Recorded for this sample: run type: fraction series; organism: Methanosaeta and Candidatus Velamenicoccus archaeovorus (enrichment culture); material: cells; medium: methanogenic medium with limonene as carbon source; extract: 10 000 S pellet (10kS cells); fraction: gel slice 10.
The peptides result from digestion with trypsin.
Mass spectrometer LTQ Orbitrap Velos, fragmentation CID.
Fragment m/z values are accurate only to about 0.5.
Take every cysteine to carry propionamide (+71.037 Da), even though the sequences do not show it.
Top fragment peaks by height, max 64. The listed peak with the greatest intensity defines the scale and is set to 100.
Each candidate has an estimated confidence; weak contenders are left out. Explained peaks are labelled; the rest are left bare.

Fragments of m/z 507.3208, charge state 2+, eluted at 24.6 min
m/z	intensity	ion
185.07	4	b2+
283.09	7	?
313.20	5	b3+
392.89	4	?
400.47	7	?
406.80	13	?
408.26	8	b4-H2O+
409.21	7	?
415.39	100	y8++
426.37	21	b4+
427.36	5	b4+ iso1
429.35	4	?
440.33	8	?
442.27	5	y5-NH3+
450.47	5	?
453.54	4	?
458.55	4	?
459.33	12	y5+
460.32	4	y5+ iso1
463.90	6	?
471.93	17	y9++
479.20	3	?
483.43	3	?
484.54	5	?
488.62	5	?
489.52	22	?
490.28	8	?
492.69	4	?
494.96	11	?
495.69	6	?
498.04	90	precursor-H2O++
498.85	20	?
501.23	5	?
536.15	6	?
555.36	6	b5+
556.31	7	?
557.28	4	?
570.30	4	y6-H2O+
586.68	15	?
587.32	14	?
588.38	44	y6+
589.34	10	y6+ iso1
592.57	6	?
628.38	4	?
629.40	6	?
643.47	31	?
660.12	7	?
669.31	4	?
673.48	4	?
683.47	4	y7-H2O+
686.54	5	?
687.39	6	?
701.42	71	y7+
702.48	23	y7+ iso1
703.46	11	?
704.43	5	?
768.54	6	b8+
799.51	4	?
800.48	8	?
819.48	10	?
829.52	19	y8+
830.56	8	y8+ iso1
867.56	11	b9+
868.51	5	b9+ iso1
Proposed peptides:
1. ALKIEGGVVK, probability 0.99
Molecular formula: C46H84N12O13
Calculated monoisotopic mass: 1012.6281 Da
Mass error: -1.0 ppm
Explained intensity: 60%
Bond coverage: 7 of 9
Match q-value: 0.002